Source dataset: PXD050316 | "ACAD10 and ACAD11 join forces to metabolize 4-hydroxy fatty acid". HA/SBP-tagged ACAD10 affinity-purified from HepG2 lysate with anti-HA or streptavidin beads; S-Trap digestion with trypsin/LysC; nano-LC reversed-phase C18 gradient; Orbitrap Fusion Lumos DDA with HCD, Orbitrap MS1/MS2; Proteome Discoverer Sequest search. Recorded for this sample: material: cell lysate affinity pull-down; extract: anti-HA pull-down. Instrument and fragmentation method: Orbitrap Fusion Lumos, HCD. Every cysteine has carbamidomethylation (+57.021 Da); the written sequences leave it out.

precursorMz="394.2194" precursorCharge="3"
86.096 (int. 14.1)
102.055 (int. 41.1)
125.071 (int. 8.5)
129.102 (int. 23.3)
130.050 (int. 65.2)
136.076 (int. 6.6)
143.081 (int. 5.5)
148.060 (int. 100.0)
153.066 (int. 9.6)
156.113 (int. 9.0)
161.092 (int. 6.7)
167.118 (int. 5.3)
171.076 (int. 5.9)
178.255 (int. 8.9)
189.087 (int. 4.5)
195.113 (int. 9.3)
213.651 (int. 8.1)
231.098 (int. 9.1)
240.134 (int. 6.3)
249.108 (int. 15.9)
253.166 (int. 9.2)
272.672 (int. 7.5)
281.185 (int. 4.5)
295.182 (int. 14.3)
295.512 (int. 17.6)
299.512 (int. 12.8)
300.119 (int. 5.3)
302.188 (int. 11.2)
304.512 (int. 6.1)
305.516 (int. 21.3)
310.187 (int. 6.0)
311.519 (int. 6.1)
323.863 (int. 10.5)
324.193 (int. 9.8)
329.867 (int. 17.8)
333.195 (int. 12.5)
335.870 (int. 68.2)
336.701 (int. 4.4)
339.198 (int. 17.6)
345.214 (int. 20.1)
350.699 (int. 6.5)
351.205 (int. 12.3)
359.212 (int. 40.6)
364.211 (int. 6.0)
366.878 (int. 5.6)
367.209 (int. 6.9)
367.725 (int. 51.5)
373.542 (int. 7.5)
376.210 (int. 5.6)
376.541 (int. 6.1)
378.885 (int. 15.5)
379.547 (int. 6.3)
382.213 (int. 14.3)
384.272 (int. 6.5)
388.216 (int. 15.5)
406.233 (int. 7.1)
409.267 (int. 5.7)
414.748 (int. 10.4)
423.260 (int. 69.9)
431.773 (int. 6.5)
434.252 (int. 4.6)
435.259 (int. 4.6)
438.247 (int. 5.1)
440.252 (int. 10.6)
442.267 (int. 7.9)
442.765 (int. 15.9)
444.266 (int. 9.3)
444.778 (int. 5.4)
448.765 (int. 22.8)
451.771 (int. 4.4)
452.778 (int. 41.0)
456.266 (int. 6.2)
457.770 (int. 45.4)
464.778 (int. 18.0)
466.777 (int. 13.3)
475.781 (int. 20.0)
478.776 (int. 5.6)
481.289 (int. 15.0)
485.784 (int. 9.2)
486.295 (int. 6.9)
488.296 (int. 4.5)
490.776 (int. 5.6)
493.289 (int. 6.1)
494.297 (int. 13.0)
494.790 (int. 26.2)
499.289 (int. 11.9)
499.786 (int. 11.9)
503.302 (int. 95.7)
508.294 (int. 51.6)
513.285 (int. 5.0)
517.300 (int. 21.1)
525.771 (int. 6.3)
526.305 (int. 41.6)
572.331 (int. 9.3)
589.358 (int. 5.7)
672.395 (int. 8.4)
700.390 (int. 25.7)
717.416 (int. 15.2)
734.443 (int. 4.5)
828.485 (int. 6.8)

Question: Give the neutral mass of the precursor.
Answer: 1179.636 Da, obtained as 3 × (m/z − 1.00728).

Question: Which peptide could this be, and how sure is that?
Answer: IRRYQKSTE, 0.99

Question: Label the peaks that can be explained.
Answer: 86.096: imm L/I; 102.055: imm E; 130.050: y1-H2O; 136.076: imm Y; 148.060: y1; 213.651: b3++; 231.098: y2-H2O; 249.108: y2; 253.166: b2-NH3; 295.182: b4++; 350.699: b5-NH3++; 359.212: b5++; 388.216: prec-H2O+++; 409.267: b3-NH3; 414.748: b6-NH3++; 423.260: b6++; 457.770: b7-H2O++; 466.777: b7++; 508.294: b8-H2O++; 517.300: b8++; 525.771: y8-NH3++; 572.331: b4-NH3; 589.358: b4; 700.390: b5-NH3; 717.416: b5; 828.485: b6-NH3

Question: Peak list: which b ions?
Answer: b3, b4, b5, b6, b7 and b8.